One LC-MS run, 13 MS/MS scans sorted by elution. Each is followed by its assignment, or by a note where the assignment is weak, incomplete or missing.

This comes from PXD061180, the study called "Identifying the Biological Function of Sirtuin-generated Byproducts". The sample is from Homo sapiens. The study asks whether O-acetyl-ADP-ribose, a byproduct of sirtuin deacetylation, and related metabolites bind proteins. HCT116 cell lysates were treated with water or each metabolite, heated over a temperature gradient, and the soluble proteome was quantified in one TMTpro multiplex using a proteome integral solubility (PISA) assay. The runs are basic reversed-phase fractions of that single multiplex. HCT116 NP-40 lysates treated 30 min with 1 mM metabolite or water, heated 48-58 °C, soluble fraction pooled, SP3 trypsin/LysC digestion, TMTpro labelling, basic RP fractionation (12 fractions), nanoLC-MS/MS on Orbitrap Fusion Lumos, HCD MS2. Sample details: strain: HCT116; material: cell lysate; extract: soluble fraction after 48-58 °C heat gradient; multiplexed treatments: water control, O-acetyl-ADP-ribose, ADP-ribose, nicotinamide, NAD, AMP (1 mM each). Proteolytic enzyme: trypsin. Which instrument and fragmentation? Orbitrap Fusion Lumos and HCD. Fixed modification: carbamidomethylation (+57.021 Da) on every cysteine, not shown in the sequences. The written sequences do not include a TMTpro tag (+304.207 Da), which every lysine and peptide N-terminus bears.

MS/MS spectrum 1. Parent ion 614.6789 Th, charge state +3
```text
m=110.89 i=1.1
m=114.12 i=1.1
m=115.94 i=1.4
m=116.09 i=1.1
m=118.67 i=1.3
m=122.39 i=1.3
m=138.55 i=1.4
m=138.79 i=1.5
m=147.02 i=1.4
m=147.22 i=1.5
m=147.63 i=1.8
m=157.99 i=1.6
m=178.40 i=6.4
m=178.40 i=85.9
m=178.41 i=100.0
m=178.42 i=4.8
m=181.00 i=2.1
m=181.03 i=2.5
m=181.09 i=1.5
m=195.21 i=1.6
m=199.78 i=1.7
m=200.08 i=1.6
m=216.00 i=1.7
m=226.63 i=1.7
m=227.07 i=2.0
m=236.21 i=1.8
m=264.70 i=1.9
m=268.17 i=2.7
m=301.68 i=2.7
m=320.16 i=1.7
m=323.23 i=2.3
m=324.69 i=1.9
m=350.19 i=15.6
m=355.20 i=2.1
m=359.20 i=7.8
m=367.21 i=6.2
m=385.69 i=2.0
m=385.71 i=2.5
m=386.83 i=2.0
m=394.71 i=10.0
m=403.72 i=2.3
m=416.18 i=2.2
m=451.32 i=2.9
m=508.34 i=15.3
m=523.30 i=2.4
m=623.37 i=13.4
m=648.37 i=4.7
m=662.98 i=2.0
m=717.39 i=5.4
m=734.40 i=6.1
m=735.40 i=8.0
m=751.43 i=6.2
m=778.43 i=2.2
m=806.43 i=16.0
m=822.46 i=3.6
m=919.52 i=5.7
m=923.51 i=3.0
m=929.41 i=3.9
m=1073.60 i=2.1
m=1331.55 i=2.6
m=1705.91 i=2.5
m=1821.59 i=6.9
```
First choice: ANGTSALTAQN(+0.98)GK
Confidence: secure
Theoretical neutral mass: 1841.0140 Da | Precursor mass error: +0.5 ppm | Share of listed intensity explained: 23%
Peak annotations:
int(TAQN(+0.98)): 416.18
y1: 451.32
y2: 508.34
y3: 623.37
b4: 648.37
b5-H2O: 717.39
y4-NH3: 734.40
b5: 735.40
y4: 751.43
a6: 778.43
b6: 806.43
y5: 822.46
b7: 919.52
y6: 923.51
b9-H2O: 1073.60

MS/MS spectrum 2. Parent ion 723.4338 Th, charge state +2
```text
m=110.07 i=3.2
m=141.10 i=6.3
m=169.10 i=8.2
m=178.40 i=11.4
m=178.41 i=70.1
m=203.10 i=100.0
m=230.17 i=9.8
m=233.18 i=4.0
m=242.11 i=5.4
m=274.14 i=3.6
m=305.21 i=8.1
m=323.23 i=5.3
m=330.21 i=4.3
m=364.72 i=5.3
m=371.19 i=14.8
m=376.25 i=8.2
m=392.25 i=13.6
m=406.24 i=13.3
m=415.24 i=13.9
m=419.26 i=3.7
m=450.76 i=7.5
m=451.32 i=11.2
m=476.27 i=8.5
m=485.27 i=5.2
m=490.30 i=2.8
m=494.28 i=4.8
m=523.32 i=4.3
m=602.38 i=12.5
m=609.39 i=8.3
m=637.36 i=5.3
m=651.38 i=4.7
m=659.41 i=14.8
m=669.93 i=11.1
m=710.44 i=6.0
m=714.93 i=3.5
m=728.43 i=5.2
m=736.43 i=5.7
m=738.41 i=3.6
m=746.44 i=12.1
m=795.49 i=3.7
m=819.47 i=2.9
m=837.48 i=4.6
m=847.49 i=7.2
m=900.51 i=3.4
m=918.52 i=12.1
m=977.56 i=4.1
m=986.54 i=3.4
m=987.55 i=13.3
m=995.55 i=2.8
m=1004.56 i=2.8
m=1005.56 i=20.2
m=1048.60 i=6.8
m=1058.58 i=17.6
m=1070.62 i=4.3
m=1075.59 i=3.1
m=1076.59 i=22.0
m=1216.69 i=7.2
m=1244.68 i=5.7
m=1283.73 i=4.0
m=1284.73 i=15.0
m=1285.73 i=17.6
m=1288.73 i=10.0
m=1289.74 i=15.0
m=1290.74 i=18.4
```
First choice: AFQSVGTK
Confidence: favoured
Peak annotations:
whole tag: 305.21
b1: 376.25
y1: 451.32
b2: 523.32
y3: 609.39
b3: 651.38
parent-NH3²⁺: 714.93
b4: 738.41
y5: 795.49
b5-H2O: 819.47
b5: 837.48
b7: 995.55
y7: 1070.62

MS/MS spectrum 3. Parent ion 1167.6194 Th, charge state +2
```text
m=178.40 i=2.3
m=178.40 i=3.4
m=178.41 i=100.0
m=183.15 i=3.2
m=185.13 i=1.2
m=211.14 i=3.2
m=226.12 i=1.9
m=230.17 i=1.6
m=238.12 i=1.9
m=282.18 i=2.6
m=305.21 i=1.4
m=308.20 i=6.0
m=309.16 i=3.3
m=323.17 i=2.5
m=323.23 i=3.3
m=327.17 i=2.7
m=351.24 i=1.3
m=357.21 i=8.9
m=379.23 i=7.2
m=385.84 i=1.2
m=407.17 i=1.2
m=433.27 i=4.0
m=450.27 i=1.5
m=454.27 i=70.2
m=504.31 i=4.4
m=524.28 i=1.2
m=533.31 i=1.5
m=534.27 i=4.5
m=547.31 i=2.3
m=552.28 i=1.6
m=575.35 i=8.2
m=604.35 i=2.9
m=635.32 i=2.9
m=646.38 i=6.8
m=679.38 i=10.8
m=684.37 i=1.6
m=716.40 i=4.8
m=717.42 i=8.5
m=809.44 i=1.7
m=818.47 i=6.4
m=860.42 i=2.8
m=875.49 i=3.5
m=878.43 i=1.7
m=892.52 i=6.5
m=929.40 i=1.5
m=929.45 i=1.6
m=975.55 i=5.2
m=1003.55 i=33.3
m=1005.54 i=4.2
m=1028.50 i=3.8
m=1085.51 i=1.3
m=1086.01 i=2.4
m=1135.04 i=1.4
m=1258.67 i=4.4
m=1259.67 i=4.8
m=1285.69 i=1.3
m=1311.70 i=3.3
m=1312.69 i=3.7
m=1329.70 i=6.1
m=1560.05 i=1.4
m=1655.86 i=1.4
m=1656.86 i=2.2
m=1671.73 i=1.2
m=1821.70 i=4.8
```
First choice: GAAAAATGQPGTAPAGTPGAPPLAG
Confidence: secure
Theoretical neutral mass: 2333.2300 Da | Precursor mass error: -2.5 ppm | Share of listed intensity explained: 57%
Peak annotations:
int(PL-CO): 183.15
int(LA): 185.13
int(PL): 211.14
int(QP): 226.12
int(PLA): 282.18
whole tag: 305.21
int(PPL): 308.20
int(PGAP): 323.17
int(PGTA): 327.17
y4: 357.21
int(APPL): 379.23
b2: 433.27
y5: 454.27
b3: 504.31
int(PGAPPL): 533.31
b4: 575.35
b5: 646.38
y8: 679.38
b6: 717.42
b7: 818.47
b8: 875.49
a9: 975.55
b9: 1003.55
y12: 1005.54
b12: 1258.67
b12+i: 1259.67
b13-H2O: 1311.70
b13-NH3: 1312.69
b13: 1329.70
b17: 1655.86
b17+i: 1656.86

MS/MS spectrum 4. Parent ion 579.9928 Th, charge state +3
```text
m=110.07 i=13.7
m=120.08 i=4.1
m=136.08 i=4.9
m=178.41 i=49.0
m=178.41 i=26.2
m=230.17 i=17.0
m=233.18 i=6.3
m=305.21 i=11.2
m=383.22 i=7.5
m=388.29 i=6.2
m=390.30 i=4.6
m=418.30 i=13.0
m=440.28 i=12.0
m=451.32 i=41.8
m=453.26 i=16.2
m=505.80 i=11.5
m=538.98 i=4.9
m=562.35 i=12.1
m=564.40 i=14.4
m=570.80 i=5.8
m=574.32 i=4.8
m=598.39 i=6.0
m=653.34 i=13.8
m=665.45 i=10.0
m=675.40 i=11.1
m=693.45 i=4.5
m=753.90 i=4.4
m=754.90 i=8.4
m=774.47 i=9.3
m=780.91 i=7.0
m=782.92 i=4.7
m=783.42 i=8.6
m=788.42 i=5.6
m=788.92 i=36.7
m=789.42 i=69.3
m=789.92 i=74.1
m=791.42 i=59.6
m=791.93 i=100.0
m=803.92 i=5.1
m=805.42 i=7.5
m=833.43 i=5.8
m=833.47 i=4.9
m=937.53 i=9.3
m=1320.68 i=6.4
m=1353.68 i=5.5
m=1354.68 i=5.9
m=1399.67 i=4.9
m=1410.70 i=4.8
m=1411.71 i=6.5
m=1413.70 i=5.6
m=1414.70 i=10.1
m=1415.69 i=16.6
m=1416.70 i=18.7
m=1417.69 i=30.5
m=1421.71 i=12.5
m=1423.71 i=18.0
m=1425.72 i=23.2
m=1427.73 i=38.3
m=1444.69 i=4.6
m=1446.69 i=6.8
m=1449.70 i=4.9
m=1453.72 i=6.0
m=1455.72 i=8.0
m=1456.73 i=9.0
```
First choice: LTNAEGVEFK with a sodium ion in place of a proton (+21.982 Da); the site is not settled
Confidence: outside chance
Peak annotations:
immonium F: 120.08
whole tag: 305.21
a1: 390.30
b1: 418.30
y1: 451.32
y5²⁺: 453.26
y2: 598.39
b5: 833.47
y9: 1320.68

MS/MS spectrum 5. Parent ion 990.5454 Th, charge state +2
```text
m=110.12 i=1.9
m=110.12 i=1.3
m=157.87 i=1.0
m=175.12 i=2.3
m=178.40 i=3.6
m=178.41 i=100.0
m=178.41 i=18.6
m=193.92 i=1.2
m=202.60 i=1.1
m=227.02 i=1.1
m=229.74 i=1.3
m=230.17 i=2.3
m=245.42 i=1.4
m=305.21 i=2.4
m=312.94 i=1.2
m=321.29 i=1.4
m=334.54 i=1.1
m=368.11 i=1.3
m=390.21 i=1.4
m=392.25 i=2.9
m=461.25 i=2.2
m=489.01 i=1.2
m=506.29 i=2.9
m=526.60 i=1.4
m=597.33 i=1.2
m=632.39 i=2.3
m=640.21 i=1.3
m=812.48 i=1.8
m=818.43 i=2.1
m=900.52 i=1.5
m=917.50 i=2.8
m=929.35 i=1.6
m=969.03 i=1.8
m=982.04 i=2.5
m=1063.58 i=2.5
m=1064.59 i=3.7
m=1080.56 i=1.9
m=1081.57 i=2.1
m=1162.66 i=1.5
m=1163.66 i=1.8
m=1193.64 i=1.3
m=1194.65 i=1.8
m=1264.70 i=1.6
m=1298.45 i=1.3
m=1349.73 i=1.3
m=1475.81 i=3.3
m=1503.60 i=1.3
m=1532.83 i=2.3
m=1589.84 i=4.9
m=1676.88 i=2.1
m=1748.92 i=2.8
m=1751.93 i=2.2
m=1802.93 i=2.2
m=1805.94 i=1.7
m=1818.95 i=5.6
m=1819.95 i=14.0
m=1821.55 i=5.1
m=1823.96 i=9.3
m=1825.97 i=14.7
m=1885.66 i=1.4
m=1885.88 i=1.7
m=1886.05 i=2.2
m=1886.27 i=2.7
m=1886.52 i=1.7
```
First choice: SGGPNTVYLQVVAAGSR
Confidence: probable
Theoretical neutral mass: 1979.0761 Da | Precursor mass error: +0.1 ppm | Share of listed intensity explained: 13%
Peak annotations:
y1: 175.12
whole tag: 305.21
y4: 390.21
b1: 392.25
y5: 461.25
b3: 506.29
b6: 818.43
y9: 900.52
b7: 917.50
parent-NH3²⁺: 982.04
y10: 1063.58
b8: 1080.56
b8+i: 1081.57
y11: 1162.66
y11+i: 1163.66
b9: 1193.64
b9+i: 1194.65

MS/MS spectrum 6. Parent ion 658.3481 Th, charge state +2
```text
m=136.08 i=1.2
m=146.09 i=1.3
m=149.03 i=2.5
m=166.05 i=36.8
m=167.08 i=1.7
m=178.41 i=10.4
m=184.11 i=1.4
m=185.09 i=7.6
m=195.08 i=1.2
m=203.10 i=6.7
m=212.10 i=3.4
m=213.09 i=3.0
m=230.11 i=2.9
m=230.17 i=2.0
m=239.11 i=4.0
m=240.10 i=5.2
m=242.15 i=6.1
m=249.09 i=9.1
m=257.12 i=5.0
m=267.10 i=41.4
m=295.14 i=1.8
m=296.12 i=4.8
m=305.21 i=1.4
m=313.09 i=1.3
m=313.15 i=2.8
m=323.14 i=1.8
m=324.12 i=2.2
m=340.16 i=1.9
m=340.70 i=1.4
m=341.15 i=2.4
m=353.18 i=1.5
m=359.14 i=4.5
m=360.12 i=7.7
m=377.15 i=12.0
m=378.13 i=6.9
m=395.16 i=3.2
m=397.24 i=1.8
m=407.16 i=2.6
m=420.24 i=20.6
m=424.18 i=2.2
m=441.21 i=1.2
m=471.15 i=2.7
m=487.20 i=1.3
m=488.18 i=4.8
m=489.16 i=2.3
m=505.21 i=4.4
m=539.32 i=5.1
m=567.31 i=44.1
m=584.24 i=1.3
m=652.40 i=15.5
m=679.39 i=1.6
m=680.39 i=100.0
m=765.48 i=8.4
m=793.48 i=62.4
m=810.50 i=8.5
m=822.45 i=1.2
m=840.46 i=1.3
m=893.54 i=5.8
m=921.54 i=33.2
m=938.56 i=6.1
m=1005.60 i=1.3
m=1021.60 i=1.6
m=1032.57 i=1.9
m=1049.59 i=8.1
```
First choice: DFLLQQTM(+15.99)
Confidence: secure
Theoretical neutral mass: 1314.6814 Da | Precursor mass error: +0.2 ppm | Share of listed intensity explained: 79%
Peak annotations:
y1: 166.05
y2-CH4SO: 203.10
int(QT-H2O): 212.10
int(QT): 230.11
int(LQ): 242.15
y2-H2O: 249.09
int(QQ): 257.12
y2: 267.10
whole tag: 305.21
y3-H2O: 377.15
y3-NH3: 378.13
y3: 395.16
b1: 420.24
y4-H2O: 505.21
a2: 539.32
b2: 567.31
a3: 652.40
b3: 680.39
a4: 765.48
b4: 793.48
a5: 893.54
b5: 921.54
a6: 1021.60
b6-NH3: 1032.57
b6: 1049.59

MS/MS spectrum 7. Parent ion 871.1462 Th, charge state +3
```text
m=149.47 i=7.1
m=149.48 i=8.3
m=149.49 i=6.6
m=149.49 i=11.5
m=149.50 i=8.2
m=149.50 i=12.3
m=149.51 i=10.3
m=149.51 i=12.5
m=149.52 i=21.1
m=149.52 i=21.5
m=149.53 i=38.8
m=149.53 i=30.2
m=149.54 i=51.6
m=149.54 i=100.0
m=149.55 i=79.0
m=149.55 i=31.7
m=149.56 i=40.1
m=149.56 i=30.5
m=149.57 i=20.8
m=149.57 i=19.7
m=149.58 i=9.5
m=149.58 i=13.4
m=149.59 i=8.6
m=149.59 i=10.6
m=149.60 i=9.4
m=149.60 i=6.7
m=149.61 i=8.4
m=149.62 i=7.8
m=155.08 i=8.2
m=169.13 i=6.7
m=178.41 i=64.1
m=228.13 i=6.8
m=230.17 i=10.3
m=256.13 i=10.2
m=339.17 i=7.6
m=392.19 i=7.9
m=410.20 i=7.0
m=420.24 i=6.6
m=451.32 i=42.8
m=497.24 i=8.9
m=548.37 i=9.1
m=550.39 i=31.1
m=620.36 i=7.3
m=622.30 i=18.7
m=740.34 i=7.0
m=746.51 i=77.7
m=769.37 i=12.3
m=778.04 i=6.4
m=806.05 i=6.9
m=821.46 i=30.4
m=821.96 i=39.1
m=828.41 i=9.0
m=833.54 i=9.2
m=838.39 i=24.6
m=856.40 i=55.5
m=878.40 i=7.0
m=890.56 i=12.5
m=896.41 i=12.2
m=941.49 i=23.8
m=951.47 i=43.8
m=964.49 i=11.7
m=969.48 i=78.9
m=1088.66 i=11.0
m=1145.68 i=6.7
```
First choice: DSDFSLPPGSASGPTGSPVVK selected as M+1
Confidence: probable
Theoretical neutral mass: 2609.3834 Da | Share of listed intensity explained: 41%
Peak annotations:
int(GPT): 256.13
int(PPGS): 339.17
int(PPGSA): 410.20
b1: 420.24
y1: 451.32
int(PPGSAS): 497.24
y2: 550.39
b3: 622.30
y4: 746.51
b4: 769.37
y15²⁺: 821.46
y15²⁺+i: 821.96
a5: 828.41
y5: 833.54
b5-H2O: 838.39
b5: 856.40
y6: 890.56
a6: 941.49
b6-H2O: 951.47
b6: 969.48
y8: 1088.66
y9: 1145.68

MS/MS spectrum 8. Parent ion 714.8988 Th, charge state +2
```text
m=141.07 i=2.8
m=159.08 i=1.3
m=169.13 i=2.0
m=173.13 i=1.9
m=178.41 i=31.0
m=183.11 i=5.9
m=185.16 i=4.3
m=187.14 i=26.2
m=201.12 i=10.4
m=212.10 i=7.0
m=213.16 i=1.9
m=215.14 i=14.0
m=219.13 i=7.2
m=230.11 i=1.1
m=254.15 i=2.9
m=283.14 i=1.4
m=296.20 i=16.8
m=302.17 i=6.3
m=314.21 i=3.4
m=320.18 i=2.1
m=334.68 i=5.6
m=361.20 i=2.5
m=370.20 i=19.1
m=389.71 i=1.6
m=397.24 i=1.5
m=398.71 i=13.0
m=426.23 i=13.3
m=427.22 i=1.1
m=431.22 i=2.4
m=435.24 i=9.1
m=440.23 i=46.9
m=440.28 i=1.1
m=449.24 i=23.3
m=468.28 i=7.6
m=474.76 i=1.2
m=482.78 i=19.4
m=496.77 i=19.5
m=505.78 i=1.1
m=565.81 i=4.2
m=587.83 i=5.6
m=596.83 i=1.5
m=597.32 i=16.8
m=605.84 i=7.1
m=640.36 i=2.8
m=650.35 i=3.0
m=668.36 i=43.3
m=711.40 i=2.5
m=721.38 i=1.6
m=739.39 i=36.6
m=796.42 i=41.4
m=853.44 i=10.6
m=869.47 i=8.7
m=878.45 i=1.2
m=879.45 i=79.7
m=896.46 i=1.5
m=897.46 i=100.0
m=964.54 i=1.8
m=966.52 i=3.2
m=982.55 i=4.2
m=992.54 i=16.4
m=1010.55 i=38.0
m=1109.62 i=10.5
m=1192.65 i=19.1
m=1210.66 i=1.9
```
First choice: YEAAGTLVTLS
Confidence: secure
Theoretical neutral mass: 1427.7833 Da | Precursor mass error: -0.1 ppm | Share of listed intensity explained: 67%
Peak annotations:
int(GT-H2O): 141.07
int(GT): 159.08
int(LV-CO): 185.16
int(TL-CO): 187.14
y2-H2O: 201.12
int(AGT-H2O): 212.10
int(LV): 213.16
int(TL): 215.14
y2: 219.13
int(AGT): 230.11
int(TLV-H2O): 296.20
y3-H2O: 302.17
int(TLV): 314.21
y3: 320.18
a1: 440.28
b1: 468.28
b2: 597.32
a3: 640.36
b3-H2O: 650.35
b3: 668.36
a4: 711.40
b4-H2O: 721.38
b4: 739.39
b5: 796.42
a6: 869.47
b6-H2O: 879.45
b6: 897.46
a7: 982.55
b7-H2O: 992.54
b7: 1010.55
b8: 1109.62
b9-H2O: 1192.65
b9: 1210.66

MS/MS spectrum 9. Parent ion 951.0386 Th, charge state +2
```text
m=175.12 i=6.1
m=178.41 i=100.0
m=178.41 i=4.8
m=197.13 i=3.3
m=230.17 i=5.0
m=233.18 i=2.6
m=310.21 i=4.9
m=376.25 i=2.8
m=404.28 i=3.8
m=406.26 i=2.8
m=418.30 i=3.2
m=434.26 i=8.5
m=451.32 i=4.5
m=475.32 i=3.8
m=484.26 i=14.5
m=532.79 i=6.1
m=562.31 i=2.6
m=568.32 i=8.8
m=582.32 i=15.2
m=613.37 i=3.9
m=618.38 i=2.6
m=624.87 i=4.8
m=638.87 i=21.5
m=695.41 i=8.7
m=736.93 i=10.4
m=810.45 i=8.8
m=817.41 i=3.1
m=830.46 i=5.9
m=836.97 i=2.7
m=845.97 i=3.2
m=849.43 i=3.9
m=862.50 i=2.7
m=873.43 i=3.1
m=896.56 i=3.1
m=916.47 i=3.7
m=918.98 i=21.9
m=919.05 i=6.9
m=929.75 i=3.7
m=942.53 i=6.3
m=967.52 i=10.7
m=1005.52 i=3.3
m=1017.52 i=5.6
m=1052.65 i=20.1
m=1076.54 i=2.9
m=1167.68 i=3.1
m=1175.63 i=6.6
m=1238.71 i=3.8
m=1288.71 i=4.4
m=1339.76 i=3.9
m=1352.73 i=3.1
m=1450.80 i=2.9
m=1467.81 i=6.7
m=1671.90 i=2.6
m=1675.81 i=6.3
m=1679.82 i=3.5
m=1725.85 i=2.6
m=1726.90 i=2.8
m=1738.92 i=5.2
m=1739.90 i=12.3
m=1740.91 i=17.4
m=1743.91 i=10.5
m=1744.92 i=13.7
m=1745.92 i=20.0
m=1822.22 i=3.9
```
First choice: EQTADGVAVIPVLQ(+0.98)R
Confidence: probable
Theoretical neutral mass: 1900.0590 Da | Precursor mass error: +1.9 ppm | Share of listed intensity explained: 18%
Peak annotations:
y1: 175.12
a1: 406.26
b1: 434.26
b2: 562.31
y5: 613.37
b5: 849.43
y8: 896.56
parent-NH3²⁺: 942.53
b7: 1005.52
y10: 1052.65
y11: 1167.68
b9: 1175.63
y12: 1238.71
b10: 1288.71
y13: 1339.76
y14-NH3: 1450.80
y14: 1467.81

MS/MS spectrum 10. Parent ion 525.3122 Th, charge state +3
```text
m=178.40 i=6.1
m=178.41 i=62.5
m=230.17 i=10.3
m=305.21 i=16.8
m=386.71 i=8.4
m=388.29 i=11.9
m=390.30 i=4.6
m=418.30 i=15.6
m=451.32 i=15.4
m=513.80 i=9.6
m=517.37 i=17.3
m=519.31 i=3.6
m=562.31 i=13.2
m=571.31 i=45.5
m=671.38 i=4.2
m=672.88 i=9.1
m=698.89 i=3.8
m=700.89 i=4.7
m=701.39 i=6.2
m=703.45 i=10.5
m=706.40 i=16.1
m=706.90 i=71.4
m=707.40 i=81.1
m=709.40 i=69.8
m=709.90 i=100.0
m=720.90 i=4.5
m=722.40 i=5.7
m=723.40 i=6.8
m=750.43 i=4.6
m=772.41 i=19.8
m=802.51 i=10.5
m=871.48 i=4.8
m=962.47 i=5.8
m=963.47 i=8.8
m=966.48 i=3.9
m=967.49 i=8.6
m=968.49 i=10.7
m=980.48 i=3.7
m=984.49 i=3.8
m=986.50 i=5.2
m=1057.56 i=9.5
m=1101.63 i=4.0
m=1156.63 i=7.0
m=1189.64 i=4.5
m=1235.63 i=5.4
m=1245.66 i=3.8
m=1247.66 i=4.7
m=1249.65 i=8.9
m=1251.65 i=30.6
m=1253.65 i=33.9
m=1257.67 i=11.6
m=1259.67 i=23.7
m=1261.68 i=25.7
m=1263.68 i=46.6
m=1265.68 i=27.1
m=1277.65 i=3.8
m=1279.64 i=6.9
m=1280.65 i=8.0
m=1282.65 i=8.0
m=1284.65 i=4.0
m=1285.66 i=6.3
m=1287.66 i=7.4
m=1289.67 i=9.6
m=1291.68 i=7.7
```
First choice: LVWVPSDK, carrying a sodium ion in place of a proton (+21.982 Da) at an undetermined site
Confidence: favoured
Peak annotations:
whole tag: 305.21
y4²⁺: 386.71
a1: 390.30
b1: 418.30
y1: 451.32
b2: 517.37
parent-H2O³⁺: 519.31
b3: 703.45
y4: 772.41
b4: 802.51
y5: 871.48
y6: 1057.56
y7: 1156.63

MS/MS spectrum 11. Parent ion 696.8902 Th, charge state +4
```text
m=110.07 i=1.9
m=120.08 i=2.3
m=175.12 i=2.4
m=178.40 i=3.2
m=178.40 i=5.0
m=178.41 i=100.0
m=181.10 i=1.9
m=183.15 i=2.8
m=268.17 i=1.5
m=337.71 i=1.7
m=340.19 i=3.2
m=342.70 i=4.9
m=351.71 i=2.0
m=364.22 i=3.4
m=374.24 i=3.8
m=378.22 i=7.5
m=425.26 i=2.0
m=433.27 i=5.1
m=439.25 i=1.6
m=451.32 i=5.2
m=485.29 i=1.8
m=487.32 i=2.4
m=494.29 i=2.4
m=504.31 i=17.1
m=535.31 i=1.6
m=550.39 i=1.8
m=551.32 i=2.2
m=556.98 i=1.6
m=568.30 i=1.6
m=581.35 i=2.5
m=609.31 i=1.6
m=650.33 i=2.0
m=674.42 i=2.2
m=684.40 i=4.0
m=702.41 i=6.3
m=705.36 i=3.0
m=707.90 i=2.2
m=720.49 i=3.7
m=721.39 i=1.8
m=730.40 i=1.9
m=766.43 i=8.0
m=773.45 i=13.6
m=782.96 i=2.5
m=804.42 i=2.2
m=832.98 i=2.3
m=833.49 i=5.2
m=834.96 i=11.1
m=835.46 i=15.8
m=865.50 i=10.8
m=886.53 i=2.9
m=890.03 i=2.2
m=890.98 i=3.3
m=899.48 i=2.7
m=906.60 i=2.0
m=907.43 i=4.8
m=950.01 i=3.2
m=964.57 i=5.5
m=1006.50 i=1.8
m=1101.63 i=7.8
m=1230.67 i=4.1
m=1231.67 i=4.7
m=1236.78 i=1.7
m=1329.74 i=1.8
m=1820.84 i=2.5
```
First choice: TEDQEVITTDFGQVVLRPK selected as M+1
Confidence: favoured
Peak annotations:
immonium F: 120.08
y1: 451.32
b2: 535.31
b3: 650.33
y9²⁺: 674.42
y11-H2O²⁺: 773.45
y12²⁺: 832.98
y12²⁺+i: 833.49
b5: 907.43
b6: 1006.50

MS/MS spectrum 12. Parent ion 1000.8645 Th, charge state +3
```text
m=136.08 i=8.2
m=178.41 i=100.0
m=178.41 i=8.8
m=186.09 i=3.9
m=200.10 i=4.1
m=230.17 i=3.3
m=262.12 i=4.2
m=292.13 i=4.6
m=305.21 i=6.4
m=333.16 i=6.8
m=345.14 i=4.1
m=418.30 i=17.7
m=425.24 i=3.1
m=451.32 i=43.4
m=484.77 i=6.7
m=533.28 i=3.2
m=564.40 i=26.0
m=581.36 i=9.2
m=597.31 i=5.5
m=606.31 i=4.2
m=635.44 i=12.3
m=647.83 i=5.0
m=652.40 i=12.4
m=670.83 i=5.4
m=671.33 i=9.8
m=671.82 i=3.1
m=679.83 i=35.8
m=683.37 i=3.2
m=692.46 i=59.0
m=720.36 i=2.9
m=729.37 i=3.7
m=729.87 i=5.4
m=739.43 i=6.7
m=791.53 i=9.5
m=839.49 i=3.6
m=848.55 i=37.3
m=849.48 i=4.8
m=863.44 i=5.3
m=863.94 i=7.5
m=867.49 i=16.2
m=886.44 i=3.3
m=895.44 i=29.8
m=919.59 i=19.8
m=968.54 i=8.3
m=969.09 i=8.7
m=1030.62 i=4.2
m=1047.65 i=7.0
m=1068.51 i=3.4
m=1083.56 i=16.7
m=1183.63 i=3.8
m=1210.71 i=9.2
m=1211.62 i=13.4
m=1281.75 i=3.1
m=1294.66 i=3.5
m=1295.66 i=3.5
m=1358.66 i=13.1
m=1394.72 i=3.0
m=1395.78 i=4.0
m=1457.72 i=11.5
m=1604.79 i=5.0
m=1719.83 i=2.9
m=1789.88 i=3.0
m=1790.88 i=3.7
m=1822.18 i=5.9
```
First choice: IYASQTDQM(+15.99)VFNAYQAGVGALK selected as M+1
Confidence: secure
Theoretical neutral mass: 2998.5719 Da | Share of listed intensity explained: 61%
Peak annotations:
immonium Y: 136.08
int(NA): 186.09
int(QA): 200.10
int(FN): 262.12
int(YQ): 292.13
whole tag: 305.21
int(FNA): 333.16
int(QTD): 345.14
b1: 418.30
y1: 451.32
y2: 564.40
b2: 581.36
y3: 635.44
b3: 652.40
y4: 692.46
b4: 739.43
y5: 791.53
a5: 839.49
y6: 848.55
b5-H2O: 849.48
b5: 867.49
y7: 919.59
b6: 968.54
y8-NH3: 1030.62
y8: 1047.65
b7: 1083.56
a8: 1183.63
y9: 1210.71
b8: 1211.62
y10: 1281.75
b9-CH4SO: 1294.66
b9-CH4SO+i: 1295.66
b9: 1358.66
y11: 1395.78
b10: 1457.72
b11: 1604.79
b13: 1789.88
b13+i: 1790.88

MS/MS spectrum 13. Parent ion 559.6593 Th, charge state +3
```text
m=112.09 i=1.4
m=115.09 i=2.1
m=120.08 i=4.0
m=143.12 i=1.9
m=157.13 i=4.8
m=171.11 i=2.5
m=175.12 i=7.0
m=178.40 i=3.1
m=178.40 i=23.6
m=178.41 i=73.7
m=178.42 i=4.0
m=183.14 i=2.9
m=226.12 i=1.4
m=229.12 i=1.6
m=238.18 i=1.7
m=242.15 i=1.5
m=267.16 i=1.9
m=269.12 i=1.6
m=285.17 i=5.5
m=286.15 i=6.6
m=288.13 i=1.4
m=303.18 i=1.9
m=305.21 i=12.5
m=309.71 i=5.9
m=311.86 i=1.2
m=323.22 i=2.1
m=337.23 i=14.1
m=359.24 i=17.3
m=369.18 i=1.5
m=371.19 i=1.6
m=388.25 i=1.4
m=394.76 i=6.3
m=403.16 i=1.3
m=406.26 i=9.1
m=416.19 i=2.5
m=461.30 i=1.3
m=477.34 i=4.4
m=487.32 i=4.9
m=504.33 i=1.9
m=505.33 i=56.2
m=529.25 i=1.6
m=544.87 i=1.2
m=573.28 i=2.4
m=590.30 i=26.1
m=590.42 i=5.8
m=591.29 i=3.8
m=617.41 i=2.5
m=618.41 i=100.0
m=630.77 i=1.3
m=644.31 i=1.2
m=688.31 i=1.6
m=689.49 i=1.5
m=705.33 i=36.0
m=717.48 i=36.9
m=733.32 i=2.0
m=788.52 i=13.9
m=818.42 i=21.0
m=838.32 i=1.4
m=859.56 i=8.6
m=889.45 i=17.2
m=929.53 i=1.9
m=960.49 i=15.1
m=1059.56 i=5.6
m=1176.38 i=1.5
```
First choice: TVIVAALDGT(-18.01)FQR
Confidence: probable
Theoretical neutral mass: 1675.9582 Da | Precursor mass error: -1.3 ppm | Share of listed intensity explained: 69%
Peak annotations:
immonium R-NH3: 112.09
immonium F: 120.08
int(VA-CO): 143.12
int(VA): 171.11
y1: 175.12
int(LD): 229.12
int(VAA): 242.15
y2-H2O: 285.17
y2-NH3: 286.15
int(GT(-18.01)F): 288.13
y2: 303.18
whole tag: 305.21
int(LDGT(-18.01)): 369.18
int(AALD): 371.19
int(DGT(-18.01)F): 403.16
b1: 406.26
int(GT(-18.01)FQ): 416.19
a2: 477.34
b2-H2O: 487.32
b2: 505.33
y5-NH3: 573.28
y5: 590.30
a3: 590.42
b3: 618.41
y6-NH3: 688.31
a4: 689.49
y6: 705.33
b4: 717.48
b5: 788.52
y7: 818.42
b6: 859.56
y8: 889.45
y9: 960.49
y10: 1059.56